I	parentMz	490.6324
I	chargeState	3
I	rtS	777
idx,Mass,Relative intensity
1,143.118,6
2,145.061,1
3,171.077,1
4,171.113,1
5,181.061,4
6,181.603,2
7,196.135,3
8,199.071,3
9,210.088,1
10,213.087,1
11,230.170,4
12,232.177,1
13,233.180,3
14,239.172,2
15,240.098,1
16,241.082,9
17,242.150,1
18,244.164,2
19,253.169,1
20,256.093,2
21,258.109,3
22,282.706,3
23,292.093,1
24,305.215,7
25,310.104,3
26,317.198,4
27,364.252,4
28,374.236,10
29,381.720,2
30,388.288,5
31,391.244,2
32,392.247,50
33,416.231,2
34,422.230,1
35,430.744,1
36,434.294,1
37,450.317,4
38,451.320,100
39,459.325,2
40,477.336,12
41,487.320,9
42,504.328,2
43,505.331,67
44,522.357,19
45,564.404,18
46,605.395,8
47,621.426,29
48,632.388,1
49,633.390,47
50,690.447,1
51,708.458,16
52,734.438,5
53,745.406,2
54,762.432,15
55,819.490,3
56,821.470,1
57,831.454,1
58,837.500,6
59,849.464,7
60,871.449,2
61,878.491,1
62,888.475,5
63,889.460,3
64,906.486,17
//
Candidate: (+304.21)-SLQESGLK(+304.21)
Reliability: almost certain
Alternative assignments: none in contention
Chemical formula: C52[13C]14H114N12[15N]4O20; Precursor mass error: +0.5 ppm; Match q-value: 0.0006; Neutral mass: 1468.875 Da; Termini: one end was not made by the enzyme; Order taken from the database: none
Annotation: GL-CO internal 143.118; SG internal 145.061; GL internal 171.113; QE-H2O internal 240.098; LQ internal 242.150; QE internal 258.109; y2++ 282.706; intact tag 305.215; a1 364.252; b1 392.247; y1-NH3 434.294; y1 451.320; a2 477.336; b2-H2O 487.320; b2 505.331; y2 564.404; a3 605.395; y3 621.426; b3 633.390; y4-H2O 690.447; y4 708.458; a4 734.438; b4-NH3 745.406; b4 762.432; y5-H2O 819.490; a5 821.470; b5-H2O 831.454; y5 837.500; b5 849.464; a6 878.491; b6-H2O 888.475; b6-NH3 889.460; b6 906.486

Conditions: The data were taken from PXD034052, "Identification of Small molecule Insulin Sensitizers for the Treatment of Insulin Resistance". Organism(s): Mus musculus. Protease: trypsin. Instrument: Orbitrap Eclipse (fragmentation by HCD).